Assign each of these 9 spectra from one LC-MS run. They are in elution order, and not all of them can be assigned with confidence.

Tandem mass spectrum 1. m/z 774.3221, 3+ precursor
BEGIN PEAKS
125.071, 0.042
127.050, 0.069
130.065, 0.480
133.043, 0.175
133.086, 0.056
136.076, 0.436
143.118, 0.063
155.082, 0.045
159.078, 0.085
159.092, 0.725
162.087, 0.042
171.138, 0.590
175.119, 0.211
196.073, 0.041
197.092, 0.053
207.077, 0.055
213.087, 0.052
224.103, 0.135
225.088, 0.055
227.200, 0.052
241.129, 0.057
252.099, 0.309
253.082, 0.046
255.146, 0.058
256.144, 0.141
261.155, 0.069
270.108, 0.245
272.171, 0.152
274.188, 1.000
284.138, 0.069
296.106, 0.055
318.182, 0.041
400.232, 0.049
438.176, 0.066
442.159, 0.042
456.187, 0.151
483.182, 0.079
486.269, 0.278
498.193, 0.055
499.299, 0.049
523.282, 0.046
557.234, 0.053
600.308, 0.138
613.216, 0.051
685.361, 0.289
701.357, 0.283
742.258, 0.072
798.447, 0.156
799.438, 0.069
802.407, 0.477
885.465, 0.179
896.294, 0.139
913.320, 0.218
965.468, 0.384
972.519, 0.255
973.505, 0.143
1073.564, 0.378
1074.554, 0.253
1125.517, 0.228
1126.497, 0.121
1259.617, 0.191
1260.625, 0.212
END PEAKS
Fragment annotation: 175.12 [y1 +R], 274.19 [y2 +V], 486.27 [y4 +PD], 600.31 [y5 +N], 701.36 [y6 +T], 802.41 [y7 +T], 965.47 [y8 +Y], 1125.52 [y9 +C(cam)], 498.19 [b4], 613.22 [b5 +D], 742.26 [b6 +E], 913.32 [b8 +NG], 252.10 [b2-NH3], 896.29 [b8-NH3], 241.13 [a2], 155.08 [internal-GP], 213.09 [internal-PD], 256.14 [internal-PW-CO], 284.14 [internal-PW], 442.16 [internal-PDND], 133.04 [immonium C(cam)], 136.08 [immonium Y], 159.09 [immonium W]
Candidate: (cam)-NPDNDENGPWC(cam)YTTNPDVR 0.40; alternatively NPD(cam)NDENGPWC(cam)YTTNPDVR 0.20
The peaks do not settle the modification site.

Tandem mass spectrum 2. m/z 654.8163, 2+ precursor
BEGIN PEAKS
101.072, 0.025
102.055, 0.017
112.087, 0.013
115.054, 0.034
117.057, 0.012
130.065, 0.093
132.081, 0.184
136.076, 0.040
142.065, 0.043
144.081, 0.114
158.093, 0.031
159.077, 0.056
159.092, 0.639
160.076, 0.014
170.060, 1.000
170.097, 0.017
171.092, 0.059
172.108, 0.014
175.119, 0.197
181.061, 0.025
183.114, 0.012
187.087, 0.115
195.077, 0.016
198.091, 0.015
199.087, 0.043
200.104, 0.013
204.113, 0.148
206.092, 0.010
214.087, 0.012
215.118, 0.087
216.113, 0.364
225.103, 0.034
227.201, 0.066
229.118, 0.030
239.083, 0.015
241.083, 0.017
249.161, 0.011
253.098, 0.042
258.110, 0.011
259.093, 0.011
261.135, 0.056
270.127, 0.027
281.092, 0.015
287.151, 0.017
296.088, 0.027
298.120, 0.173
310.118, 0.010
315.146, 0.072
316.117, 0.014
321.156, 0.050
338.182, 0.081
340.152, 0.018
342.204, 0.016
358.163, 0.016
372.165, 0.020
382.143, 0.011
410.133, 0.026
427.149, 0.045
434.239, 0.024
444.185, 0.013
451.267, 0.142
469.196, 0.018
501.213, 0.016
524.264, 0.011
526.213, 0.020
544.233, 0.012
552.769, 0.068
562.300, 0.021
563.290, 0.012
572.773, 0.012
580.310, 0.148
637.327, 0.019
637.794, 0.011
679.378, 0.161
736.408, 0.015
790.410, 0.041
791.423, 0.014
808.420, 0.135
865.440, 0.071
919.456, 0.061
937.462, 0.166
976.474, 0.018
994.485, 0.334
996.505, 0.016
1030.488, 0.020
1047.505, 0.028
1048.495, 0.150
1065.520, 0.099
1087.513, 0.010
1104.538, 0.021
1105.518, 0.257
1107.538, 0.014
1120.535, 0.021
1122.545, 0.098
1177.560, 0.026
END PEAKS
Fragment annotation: 175.12 [y1 +R], 338.18 [y2 +Y], 451.27 [y3 +L], 580.31 [y4 +E], 679.38 [y5 +V], 808.42 [y6 +E], 994.49 [y7 +E(cam)], 1122.55 [y8 +Q], 315.15 [b2 +WQ], 501.21 [b3 +E(cam)], 158.09 [y1-NH3], 321.16 [y2-NH3], 434.24 [y3-NH3], 562.30 [y4-H2O], 790.41 [y6-H2O], 976.47 [y7-H2O], 1104.54 [y8-H2O], 1105.52 [y8-NH3], 552.77 [y8-H2O²⁺], 298.12 [b2-NH3], 287.15 [a2], 229.12 [internal-EV], 316.12 [internal-E(cam)E], 340.15 [internal-EVE-H2O], 342.20 [internal-VEL], 358.16 [internal-EVE], 101.07 [immonium Q], 102.06 [immonium E], 112.09 [immonium R-NH3], 136.08 [immonium Y], 159.09 [immonium W]
Candidate: WQE(cam)EVELYR 0.75

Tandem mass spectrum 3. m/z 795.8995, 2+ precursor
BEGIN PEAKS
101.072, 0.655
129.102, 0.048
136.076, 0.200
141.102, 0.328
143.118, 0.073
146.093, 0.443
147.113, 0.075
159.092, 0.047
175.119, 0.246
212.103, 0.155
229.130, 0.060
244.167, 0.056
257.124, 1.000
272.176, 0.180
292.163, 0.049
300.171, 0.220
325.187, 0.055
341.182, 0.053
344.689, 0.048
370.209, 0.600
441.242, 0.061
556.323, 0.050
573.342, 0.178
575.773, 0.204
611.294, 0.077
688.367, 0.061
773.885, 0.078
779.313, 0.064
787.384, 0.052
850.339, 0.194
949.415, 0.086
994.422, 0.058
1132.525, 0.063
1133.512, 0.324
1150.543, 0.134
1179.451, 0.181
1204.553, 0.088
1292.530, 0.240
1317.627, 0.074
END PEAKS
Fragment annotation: 175.12 [y1 +R], 573.34 [y4 +LRE], 688.37 [y5 +D], 1150.54 [y9], 575.77 [y9²⁺], 611.29 [y10²⁺ +A], 257.12 [b2 +(cam)-AQ], 370.21 [b3 +L], 441.24 [b4 +A], 556.32 [y4-NH3], 1132.53 [y9-H2O], 1133.51 [y9-NH3], 1204.55 [y10-NH3], 1317.63 [y11-NH3], 101.07 [a1], 229.13 [a2], 787.38 [parent-NH3²⁺], 136.08 [immonium Y]
Candidate: (cam)-AQLAPYSDDLRER 0.75

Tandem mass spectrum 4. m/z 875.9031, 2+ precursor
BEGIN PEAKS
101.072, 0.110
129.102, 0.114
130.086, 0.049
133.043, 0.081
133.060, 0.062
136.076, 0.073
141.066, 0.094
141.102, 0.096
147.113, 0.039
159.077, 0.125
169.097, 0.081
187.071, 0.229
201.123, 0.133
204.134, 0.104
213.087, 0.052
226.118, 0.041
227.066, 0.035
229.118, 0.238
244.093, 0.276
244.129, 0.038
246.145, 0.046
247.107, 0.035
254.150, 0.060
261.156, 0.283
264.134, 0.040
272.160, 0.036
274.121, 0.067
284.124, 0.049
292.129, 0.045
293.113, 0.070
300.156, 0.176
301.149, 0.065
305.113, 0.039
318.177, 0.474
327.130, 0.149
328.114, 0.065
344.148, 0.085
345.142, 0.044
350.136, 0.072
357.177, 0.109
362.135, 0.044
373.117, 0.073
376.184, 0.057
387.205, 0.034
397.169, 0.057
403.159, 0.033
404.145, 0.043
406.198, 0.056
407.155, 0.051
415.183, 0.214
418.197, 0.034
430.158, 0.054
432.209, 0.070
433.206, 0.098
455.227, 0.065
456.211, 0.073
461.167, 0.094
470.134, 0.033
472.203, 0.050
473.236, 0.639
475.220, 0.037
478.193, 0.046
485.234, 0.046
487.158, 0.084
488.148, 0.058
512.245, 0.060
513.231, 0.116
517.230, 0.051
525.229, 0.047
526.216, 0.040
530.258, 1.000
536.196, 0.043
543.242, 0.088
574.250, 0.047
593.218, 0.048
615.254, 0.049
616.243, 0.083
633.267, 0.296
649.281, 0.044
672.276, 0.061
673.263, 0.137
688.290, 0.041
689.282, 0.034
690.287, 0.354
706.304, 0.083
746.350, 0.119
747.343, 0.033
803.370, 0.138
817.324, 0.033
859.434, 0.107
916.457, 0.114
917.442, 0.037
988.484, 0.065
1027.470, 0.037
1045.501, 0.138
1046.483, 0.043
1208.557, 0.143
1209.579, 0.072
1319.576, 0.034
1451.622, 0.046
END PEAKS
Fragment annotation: 147.11 [y1 +K], 261.16 [y2 +N], 433.21 [y3 +D(cam)], 530.26 [y4 +P], 690.29 [y5 +C(cam)], 803.37 [y6 +L], 916.46 [y7 +L], 1045.50 [y8 +E], 1208.56 [y9 +Y], 187.07 [b2 +AD], 300.16 [b3 +L], 415.18 [b4 +D], 543.24 [b5 +Q], 706.30 [b6 +Y], 129.10 [y1-H2O], 130.09 [y1-NH3], 244.13 [y2-NH3], 512.25 [y4-H2O], 513.23 [y4-NH3], 672.28 [y5-H2O], 673.26 [y5-NH3], 397.17 [b4-H2O], 525.23 [b5-H2O], 526.22 [b5-NH3], 688.29 [b6-H2O], 689.28 [b6-NH3], 159.08 [a2], 272.16 [a3], 201.12 [internal-DL-CO], 229.12 [internal-DL], 244.09 [internal-DQ], 264.13 [internal-QY-CO], 274.12 [internal-LC(cam)], 292.13 [internal-QY], 293.11 [internal-YE], 344.15 [internal-DLD], 357.18 [internal-LDQ], 387.21 [internal-LLC(cam)], 406.20 [internal-YEL], 407.16 [internal-DQY], 472.20 [internal-DLDQ], 536.20 [internal-DQYE], 101.07 [immonium Q], 133.04 [immonium C(cam)], 136.08 [immonium Y]
Candidate: ADLDQYELLC(cam)PD(cam)NK 0.65; alternatively ADLDQYE(cam)LLC(cam)PDNK 0.10
The peaks do not settle the modification site.

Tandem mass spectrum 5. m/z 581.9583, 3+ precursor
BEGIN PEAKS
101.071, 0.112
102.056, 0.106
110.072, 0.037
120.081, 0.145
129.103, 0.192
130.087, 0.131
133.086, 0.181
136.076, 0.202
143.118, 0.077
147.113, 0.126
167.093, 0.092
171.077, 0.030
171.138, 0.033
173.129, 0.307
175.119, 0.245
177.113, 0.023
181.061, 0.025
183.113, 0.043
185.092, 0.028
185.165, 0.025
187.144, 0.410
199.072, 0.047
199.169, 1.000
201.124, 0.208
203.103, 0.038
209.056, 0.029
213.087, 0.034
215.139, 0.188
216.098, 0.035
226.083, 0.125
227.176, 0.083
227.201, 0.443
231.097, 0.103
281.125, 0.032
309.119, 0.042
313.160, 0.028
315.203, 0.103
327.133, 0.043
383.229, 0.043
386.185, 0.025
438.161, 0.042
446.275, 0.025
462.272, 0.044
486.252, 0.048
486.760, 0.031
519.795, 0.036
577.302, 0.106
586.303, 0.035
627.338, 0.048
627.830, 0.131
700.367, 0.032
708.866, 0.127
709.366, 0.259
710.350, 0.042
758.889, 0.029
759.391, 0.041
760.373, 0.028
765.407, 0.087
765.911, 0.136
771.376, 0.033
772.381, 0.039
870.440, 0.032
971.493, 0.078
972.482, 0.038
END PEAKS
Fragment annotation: 147.11 [y1 +K], 315.20 [y3 +PA], 462.27 [y4 +F], 577.30 [y5 +D], 771.38 [y6 +H(cam)], 870.44 [y7 +V], 971.49 [y8 +T], 486.25 [y8²⁺], 586.30 [y10²⁺ +TV], 700.37 [y12²⁺ +EV], 129.10 [y1-H2O], 130.09 [y1-NH3], 201.12 [y2-NH3], 627.34 [y11-NH3²⁺], 226.08 [b2-H2O], 327.13 [b3-H2O], 102.06 [a1], 216.10 [a2], 110.07 [immonium H], 120.08 [immonium F]
Candidate: ENTEVTVTVH(cam)DFPAK 0.75

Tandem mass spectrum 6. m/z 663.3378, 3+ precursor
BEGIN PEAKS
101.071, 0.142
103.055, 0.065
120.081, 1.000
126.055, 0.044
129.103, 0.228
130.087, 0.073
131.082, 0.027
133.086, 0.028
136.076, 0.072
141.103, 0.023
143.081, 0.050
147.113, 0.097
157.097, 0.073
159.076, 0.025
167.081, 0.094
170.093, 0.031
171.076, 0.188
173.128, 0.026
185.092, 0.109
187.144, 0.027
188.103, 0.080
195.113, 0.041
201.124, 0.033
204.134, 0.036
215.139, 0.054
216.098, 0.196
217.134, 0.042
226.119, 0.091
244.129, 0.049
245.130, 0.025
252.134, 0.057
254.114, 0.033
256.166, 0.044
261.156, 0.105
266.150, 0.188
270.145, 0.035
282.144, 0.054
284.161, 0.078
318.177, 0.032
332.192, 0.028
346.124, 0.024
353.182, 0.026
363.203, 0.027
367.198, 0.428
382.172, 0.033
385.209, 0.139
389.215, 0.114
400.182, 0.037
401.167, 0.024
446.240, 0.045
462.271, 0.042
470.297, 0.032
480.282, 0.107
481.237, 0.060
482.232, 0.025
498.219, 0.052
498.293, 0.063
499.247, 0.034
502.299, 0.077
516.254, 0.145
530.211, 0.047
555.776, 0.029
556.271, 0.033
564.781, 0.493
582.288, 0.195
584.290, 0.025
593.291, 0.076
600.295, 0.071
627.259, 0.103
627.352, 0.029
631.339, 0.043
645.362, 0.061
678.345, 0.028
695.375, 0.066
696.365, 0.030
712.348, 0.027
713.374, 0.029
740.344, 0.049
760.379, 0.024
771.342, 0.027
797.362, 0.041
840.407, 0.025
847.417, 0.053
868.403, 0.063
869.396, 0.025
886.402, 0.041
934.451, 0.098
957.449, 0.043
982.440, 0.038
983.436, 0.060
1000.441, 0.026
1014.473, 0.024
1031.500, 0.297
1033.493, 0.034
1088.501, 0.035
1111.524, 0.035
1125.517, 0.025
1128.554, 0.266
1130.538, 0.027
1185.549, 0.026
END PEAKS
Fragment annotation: 147.11 [y1 +K], 261.16 [y2 +N], 131.08 [y2²⁺], 332.19 [y3 +A], 389.22 [y4 +G], 195.11 [y4²⁺], 502.30 [y5 +L], 631.34 [y6 +E], 760.38 [y7 +E], 847.42 [y8 +S], 934.45 [y9 +S], 1031.50 [y10 +P], 516.25 [y10²⁺], 1128.55 [y11 +P], 564.78 [y11²⁺], 216.10 [b2 +(cam)-AS], 400.18 [b4 +PS], 499.25 [b5 +V], 600.30 [b6 +T], 713.37 [b7 +L], 129.10 [y1-H2O], 130.09 [y1-NH3], 244.13 [y2-NH3], 1014.47 [y10-NH3], 1111.52 [y11-NH3], 555.78 [y11-H2O²⁺], 556.27 [y11-NH3²⁺], 382.17 [b4-H2O], 481.24 [b5-H2O], 582.29 [b6-H2O], 695.38 [b7-H2O], 101.07 [a1], 188.10 [a2], 157.10 [internal-SP-CO], 167.08 [internal-SP-H2O], 173.13 [internal-VT-CO], 185.09 [internal-SP], 187.14 [internal-TL-CO], 201.12 [internal-VT], 215.14 [internal-TL], 217.13 [internal-FP-CO], 245.13 [internal-FP], 266.15 [internal-PSV-H2O], 282.14 [internal-PPS], 284.16 [internal-PSV], 346.12 [internal-SEE], 385.21 [internal-PSVT], 401.17 [internal-PSSE], 498.22 [internal-PPSSE], 498.29 [internal-PSVTL], 530.21 [internal-PSSEE], 627.26 [internal-PPSSEE], 645.36 [internal-PSVTLF], 120.08 [immonium F]
Candidate: (cam)-ASPSVTLFPPSSEELGANK 0.70

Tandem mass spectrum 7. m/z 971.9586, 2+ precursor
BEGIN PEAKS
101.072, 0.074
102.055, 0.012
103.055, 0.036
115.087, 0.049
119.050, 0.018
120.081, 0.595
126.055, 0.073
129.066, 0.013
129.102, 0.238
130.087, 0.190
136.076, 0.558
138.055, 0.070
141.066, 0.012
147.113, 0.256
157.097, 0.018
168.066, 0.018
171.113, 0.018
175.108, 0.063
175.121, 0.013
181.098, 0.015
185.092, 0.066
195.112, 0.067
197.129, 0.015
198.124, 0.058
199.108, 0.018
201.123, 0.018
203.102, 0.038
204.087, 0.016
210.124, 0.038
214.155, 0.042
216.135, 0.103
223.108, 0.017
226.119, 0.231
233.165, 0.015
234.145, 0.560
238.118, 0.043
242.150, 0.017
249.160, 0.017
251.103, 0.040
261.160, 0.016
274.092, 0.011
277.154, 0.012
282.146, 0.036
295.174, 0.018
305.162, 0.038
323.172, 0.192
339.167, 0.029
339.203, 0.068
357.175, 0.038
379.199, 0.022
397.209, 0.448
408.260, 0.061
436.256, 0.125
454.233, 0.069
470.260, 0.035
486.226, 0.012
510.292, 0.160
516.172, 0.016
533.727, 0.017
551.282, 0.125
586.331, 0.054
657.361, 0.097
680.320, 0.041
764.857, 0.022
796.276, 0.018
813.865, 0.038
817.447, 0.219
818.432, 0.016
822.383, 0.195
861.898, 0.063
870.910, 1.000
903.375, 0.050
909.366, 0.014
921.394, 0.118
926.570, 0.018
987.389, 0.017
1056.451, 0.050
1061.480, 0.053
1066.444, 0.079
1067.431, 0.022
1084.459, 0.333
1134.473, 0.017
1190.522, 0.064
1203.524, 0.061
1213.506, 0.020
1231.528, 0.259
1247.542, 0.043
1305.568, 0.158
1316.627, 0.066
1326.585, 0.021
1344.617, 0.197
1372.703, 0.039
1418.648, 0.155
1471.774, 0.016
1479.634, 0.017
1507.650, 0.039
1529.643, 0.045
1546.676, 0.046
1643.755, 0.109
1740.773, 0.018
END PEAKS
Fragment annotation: 147.11 [y1 +K], 234.15 [y2 +S], 510.29 [y4 +LY], 657.36 [y5 +F], 1305.57 [y11], 1418.65 [y12 +L], 1643.76 [y14 +PQ], 822.38 [y14²⁺], 870.91 [y15²⁺ +P], 203.10 [b2 +TT], 397.21 [b4 +PP], 129.10 [y1-H2O], 130.09 [y1-NH3], 216.14 [y2-H2O], 764.86 [y13-H2O²⁺], 813.87 [y14-NH3²⁺], 861.90 [y15-H2O²⁺], 185.09 [b2-H2O], 282.15 [b3-H2O], 379.20 [b4-H2O], 175.11 [a2], 171.11 [internal-TP-CO], 181.10 [internal-TP-H2O], 195.11 [internal-PP], 198.12 [internal-PQ-CO], 199.11 [internal-TP], 214.16 [internal-QL-CO], 223.11 [internal-SY-CO], 226.12 [internal-PQ], 233.17 [internal-FL-CO], 242.15 [internal-QL], 249.16 [internal-LY-CO], 251.10 [internal-SY], 261.16 [internal-FL], 277.15 [internal-LY], 323.17 [internal-PPQ], 339.20 [internal-PQL], 357.18 [internal-QLD], 436.26 [internal-PPQL], 454.23 [internal-PQLD], 551.28 [internal-PPQLD], 101.07 [immonium Q], 102.06 [immonium E], 120.08 [immonium F], 136.08 [immonium Y]
Candidate: TTPPQLDED(-h2o)GSYFLYSK 0.65; alternatively TTPPQLDEDGS(-h2o)YFLYSK 0.15
The peaks do not settle the modification site.

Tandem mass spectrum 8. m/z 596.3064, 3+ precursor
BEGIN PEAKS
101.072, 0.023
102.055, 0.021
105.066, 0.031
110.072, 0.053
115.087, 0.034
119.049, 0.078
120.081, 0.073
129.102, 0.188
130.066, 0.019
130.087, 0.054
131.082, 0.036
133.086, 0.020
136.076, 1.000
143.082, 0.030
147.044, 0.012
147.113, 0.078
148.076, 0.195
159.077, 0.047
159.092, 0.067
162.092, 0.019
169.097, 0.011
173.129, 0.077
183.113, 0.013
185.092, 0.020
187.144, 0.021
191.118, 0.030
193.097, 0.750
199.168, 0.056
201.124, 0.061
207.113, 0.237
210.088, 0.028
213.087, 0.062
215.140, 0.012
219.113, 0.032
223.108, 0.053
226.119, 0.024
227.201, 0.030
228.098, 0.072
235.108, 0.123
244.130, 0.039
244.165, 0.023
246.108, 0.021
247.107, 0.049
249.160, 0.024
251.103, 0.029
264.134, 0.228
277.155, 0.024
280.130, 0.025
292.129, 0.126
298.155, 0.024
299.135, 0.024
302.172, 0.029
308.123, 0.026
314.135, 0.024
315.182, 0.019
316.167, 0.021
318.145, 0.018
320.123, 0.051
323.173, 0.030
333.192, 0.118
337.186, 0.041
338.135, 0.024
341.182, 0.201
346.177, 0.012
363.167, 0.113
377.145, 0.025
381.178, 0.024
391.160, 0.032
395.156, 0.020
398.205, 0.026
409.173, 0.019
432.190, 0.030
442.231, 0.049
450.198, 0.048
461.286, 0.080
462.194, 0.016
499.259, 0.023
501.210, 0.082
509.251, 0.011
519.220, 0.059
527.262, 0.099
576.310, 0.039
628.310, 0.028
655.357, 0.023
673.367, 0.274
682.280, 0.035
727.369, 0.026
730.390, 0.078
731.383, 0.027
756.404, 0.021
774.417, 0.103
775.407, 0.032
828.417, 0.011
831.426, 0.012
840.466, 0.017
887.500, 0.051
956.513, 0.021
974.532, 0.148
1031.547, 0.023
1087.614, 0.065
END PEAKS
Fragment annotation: 147.11 [y1 +K], 333.19 [y2 +W], 461.29 [y3 +K], 576.31 [y4 +D], 673.37 [y5 +P], 337.19 [y5²⁺], 774.42 [y6 +T], 887.50 [y7 +L], 974.53 [y8 +S], 1087.61 [y9 +L], 292.13 [b2 +(cam)-YA], 363.17 [b3 +A], 450.20 [b4 +S], 129.10 [y1-H2O], 130.09 [y1-NH3], 315.18 [y2-H2O], 316.17 [y2-NH3], 655.36 [y5-H2O], 756.40 [y6-H2O], 956.51 [y8-H2O], 432.19 [b4-H2O], 519.22 [b5-H2O], 682.28 [b6-H2O], 193.10 [a1], 264.13 [a2], 115.09 [internal-AA-CO], 131.08 [internal-AS-CO], 143.08 [internal-AA], 159.08 [internal-AS], 173.13 [internal-LS-CO], 183.11 [internal-LS-H2O], 185.09 [internal-PD-CO], 187.14 [internal-LT-CO], 201.12 [internal-LS], 213.09 [internal-PD], 215.14 [internal-LT], 223.11 [internal-SY-CO], 228.10 [internal-ASS-H2O], 244.13 [internal-DK], 246.11 [internal-ASS], 249.16 [internal-YL-CO], 251.10 [internal-SY], 277.16 [internal-YL], 302.17 [internal-SLT], 314.14 [internal-TPD], 320.12 [internal-SSY-H2O], 338.14 [internal-SSY], 341.18 [internal-PDK], 409.17 [internal-ASSY], 442.23 [internal-TPDK], 527.26 [internal-PDKW], 136.08 [immonium Y], 159.09 [immonium W]
Candidate: (cam)-YAASSYLSLTPDKWK 0.70

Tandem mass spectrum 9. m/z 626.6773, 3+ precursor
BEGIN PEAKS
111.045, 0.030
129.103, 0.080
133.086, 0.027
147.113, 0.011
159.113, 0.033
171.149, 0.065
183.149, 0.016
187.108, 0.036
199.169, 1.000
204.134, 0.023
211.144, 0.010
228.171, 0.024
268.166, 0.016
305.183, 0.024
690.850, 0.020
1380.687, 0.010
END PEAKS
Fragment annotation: 147.11 [y1 +K], 204.13 [y2 +G], 305.18 [y3 +T], 1380.69 [y11], 690.85 [y11²⁺], 129.10 [y1-H2O], 187.11 [y2-NH3], 268.17 [b3-H2O], 171.15 [a2]
Candidate: VVSVLPIEH(cam)QDWLTGK 0.25; alternatively VVSVLPIE(cam)HQDWLTGK 0.05; alternatively VVSVLPIEHQD(cam)WLTGK 0.05
The peaks do not settle the modification site.

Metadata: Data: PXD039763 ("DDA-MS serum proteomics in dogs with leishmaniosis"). The biological source of the sample is Canis lupus familiaris. The sample: material: serum; extract: SCX elution 100 mM NH4HCO3. Proteins were digested with trypsin. MS instrument: Q Exactive.